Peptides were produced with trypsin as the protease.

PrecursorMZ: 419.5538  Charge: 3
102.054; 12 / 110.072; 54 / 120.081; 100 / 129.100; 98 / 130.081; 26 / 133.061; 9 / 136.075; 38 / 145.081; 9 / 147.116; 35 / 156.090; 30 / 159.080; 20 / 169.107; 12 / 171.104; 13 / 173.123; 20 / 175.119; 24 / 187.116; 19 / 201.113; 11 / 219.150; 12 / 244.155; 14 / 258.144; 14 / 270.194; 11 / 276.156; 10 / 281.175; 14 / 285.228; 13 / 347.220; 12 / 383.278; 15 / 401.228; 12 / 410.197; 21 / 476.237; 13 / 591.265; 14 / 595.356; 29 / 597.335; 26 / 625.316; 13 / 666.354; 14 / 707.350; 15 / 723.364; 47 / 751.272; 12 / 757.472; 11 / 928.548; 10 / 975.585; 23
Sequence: LRIPDADAEEK (fairly confident, 90%)
PTMs: none
Chemical formula: C53H89N15O20
Theoretical neutral mass: 1255.6408 Da
Error: -1.0 ppm
Measured neutral mass: 1255.640 Da
Residues the ladder does not order: L1-R2, P4-D5, A8-E9, E10-K11
Matched peaks: E immonium 102.054 | y2-H2O 258.144 | b2 270.194 | y2 276.156 | b3 383.278 | y4 476.237 | y5 591.265 | b5 595.356